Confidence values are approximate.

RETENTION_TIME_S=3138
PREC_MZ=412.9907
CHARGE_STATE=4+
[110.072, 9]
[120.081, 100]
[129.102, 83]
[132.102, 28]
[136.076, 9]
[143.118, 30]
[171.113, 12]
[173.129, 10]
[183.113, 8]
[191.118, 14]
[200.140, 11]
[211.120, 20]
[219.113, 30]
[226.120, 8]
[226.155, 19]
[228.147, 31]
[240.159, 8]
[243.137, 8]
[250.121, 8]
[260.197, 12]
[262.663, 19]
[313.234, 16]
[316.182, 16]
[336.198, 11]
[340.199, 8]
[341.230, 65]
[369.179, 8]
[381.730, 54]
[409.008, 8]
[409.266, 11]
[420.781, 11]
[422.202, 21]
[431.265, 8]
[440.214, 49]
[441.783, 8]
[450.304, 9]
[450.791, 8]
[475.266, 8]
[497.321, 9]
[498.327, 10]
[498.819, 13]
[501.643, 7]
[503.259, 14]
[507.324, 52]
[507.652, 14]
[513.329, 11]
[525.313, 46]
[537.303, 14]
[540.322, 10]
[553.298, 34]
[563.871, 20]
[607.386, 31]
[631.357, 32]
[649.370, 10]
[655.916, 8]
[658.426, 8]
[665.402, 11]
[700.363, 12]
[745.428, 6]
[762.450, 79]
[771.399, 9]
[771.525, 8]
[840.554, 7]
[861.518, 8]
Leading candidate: QEKALFAVPKNYKL, confident
Mass error: -0.7 ppm | Protein: Cleavage and polyadenylation specificity factor subunit 5 (NUDT21, O43809) | Location: 180-193 | Taxon: Homo sapiens | Order taken from the database: Q1-L5, F6-A7, N11-Y12
Annotated peaks:
132.102 → y1
260.197 → y2
537.303 → y4
665.402 → y5
762.450 → y6
381.730 → y6++
861.518 → y7
431.265 → y7++
540.322 → y9++
745.428 → y6-NH3
369.179 → b3-NH3
440.214 → b4-NH3
553.298 → b5-NH3
700.363 → b6-NH3
771.399 → b7-NH3
340.199 → PKN internal
503.259 → PKNY internal
631.357 → PKNYK internal
120.081 → immonium F
136.076 → immonium Y

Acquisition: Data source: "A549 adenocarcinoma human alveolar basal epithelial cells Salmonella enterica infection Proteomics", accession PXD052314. Species in the dataset: Escherichia coli and Homo sapiens. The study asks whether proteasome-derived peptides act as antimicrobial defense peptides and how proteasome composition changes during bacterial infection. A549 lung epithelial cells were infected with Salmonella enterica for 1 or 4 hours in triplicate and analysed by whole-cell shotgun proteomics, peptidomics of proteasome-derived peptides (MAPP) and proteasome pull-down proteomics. Recorded for this sample: strain: A549; material: cells. Take into account that no protease digestion was applied to these peptides. Setup: Orbitrap Exploris 480, HCD.